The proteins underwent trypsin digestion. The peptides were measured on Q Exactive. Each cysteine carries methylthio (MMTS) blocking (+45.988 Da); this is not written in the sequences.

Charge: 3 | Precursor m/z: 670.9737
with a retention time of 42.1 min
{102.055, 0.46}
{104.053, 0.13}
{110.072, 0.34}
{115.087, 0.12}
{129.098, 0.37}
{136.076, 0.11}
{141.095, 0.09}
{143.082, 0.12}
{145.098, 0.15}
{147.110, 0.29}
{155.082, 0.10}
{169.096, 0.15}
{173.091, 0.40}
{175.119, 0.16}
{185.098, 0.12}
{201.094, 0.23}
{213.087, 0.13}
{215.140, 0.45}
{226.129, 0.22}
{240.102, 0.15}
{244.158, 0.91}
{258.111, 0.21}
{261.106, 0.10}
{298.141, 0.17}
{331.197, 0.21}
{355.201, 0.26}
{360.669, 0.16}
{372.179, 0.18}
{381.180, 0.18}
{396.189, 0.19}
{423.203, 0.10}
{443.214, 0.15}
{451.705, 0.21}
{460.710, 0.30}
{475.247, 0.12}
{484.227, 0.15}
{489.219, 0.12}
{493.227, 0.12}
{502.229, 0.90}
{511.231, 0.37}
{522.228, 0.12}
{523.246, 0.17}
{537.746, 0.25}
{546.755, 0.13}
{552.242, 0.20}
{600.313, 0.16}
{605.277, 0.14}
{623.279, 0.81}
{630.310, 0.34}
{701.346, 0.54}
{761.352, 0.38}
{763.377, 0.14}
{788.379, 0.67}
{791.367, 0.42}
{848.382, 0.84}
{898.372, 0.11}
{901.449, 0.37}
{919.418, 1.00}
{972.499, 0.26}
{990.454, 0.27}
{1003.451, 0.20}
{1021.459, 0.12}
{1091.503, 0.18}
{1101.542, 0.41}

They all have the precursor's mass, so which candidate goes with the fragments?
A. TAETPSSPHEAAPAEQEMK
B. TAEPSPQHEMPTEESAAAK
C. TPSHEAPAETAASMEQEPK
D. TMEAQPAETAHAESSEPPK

C.

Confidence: 99%
Assignments: 919.418 y8; 502.229 b10-18(2+); 848.382 y7; 623.279 b6; 102.055 imm(E); 791.367 b8; 173.091 int TA; 761.352 y6; 511.231 b10(2+); 110.072 imm(H); 630.310 y5; 460.710 b9(2+); 147.110 y1; 990.454 y9; 355.201 y3-18; 537.746 b11-18(2+); 451.705 b9-18(2+); 258.111 int EQ; 552.242 b5; 1003.451 b10-18; 396.189 b8(2+); 1091.503 y10; 381.180 y6(2+); 372.179 y6-18(2+); 298.141 int EAP; 360.669 b7(2+); 169.096 int AP; 145.098 int TA-28; 763.377 a8; 104.053 imm(M); 546.755 b11(2+); 143.082 int AA; 522.228 int PSHEA; 1021.459 b10; 115.087 int AA-28; 155.082 int TA-18; 423.203 b4